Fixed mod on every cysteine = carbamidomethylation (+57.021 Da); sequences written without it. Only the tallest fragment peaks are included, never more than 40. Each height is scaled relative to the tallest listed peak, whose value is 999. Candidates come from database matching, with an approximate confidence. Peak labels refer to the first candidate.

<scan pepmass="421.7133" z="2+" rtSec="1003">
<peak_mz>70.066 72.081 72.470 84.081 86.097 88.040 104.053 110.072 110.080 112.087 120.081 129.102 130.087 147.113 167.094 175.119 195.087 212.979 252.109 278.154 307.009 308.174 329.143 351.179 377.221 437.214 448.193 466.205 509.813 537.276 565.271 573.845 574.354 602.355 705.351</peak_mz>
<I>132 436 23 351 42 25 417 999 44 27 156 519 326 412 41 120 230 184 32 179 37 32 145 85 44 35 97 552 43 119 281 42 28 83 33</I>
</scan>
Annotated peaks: 147.113: y1 +K, 278.154: y2 +M, 377.221: y3 +V, 705.351: y7, 195.087: b2 +HG, 252.109: b3 +G, 351.179: b4 +V, 466.205: b5 +D, 565.271: b6 +V, 129.102: y1-H2O, 130.087: y1-NH3, 448.193: b5-H2O, 167.094: a2, 537.276: a6, 329.143: internal GGVD, 72.081: immonium V, 84.081: immonium K-NH3, 88.040: immonium D, 104.053: immonium M, 110.072: immonium H
What it could be:
- HGGVDVMK: 0.99
Mods: none | Formula: C35H59N11O11S | Monoisotopic mass: 841.4116 Da | Explained intensity: 84% | Backbone bonds with an ion: 7 of 7 | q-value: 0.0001 | Protein's organism: Dreissena polymorpha | Observed mass: 841.412 Da

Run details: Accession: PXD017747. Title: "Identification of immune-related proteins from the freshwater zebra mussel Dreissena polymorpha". Source organism: Dreissena polymorpha. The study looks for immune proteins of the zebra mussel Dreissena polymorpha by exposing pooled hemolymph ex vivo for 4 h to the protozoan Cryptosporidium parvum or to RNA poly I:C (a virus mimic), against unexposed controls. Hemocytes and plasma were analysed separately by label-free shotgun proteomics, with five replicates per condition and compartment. Enzyme used for proteolysis: trypsin. Spectra were acquired on Q Exactive HF.